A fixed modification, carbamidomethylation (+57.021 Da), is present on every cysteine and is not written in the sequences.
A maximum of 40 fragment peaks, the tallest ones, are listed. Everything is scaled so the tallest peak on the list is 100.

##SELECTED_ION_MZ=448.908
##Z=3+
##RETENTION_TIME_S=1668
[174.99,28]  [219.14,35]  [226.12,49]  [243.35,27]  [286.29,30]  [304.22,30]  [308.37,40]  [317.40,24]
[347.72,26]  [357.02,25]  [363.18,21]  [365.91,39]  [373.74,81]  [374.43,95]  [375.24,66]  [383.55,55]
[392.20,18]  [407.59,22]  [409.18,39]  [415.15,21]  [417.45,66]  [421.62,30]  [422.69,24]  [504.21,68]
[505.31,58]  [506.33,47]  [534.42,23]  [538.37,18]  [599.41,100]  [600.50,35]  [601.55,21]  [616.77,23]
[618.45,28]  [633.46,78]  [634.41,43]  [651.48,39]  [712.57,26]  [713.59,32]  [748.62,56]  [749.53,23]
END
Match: GSNKLVIEEAER
ID confidence: good, 90%
Not ruled out: nothing close
Modified residues: none
Share of listed intensity explained: 42%
Cleavages seen: 6 of 11
Order not shown by the fragments: G1-N3, K4-V6, E11-R12
Annotation: y2 +ER 304.22, y3 +A 375.24, y4 +E 504.21, y5 +E 633.46, y5++ 317.40, y6++ +I 373.74, y9+++ +KLV 363.18, b6 599.41, b7 +I 712.57, b7++ 357.02, b8++ +E 421.62, y2-H2O 286.29, b7-H2O++ 347.72, b6 13C 600.50, y5 13C 634.41

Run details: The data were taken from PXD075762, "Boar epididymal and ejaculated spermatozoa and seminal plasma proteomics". Species sampled: Sus scrofa domesticus. Protease for the digest: trypsin. The instrument was LTQ Orbitrap Velos, and the fragmentation method was CID. Expect fragment mass errors of up to 0.5 m/z.